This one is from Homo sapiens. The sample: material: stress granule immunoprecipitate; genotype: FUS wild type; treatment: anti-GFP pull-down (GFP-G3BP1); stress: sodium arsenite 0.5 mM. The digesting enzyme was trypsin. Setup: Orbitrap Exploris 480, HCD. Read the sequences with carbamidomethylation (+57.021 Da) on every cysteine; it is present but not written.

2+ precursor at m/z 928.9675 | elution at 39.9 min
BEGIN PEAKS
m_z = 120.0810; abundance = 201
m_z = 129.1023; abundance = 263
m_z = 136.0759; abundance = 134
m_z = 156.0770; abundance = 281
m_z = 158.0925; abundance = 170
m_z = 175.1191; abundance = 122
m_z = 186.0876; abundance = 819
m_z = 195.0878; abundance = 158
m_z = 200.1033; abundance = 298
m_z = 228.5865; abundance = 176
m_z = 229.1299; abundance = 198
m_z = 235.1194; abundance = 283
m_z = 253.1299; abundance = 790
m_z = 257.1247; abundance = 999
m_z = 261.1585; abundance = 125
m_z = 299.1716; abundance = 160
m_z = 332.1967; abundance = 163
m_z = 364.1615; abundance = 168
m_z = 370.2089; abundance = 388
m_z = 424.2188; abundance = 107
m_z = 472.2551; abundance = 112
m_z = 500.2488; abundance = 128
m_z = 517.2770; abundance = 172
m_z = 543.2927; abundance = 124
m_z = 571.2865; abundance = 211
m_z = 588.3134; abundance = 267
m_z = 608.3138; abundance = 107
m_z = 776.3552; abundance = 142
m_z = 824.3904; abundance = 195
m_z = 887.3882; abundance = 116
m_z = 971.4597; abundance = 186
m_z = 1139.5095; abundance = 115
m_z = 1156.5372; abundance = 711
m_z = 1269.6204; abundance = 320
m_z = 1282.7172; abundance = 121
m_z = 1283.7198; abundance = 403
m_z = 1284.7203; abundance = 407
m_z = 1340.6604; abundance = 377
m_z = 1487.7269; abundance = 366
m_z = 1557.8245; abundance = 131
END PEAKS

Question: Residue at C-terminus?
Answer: H, histidine.

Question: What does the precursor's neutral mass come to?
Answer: From (m/z − 1.00728) × 2 we get 1855.920 Da.

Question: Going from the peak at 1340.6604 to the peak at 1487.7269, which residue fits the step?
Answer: The spacing of 147.0665 matches phenylalanine (F), whose residue mass is 147.0684.

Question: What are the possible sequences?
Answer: NAALFALGQFSENLQPH (prob. 99%)

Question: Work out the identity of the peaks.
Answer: {"y1": 156.0770, "y2": 253.1299, "y5": 608.3138, "y7": 824.3904, "y8": 971.4597, "y10": 1156.5372, "y11": 1269.6204, "y12": 1340.6604, "y13": 1487.7269, "b2": 186.0876, "b3": 257.1247, "b4": 370.2089, "b5": 517.2770, "b6": 588.3134, "y2-H2O": 235.1194, "y3-NH3": 364.1615, "y10-NH3": 1139.5095, "b5-NH3": 500.2488, "b6-NH3": 571.2865, "a2": 158.0925, "a3": 229.1299, "internal LF": 261.1585, "internal LGQ": 299.1716, "internal ALF": 332.1967, "imm F": 120.0810}

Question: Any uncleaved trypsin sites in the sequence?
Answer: No.

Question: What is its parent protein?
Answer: Importin-4 (IPO4, Q8TEX9), residues 412 to 428.

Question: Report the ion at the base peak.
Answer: Ion b3 is the peak at m/z 257.1247: the first 3 residues (NAA), charge 1+.

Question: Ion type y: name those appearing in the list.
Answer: y1, y2, y5, y7, y8, y10, y11, y12 and y13.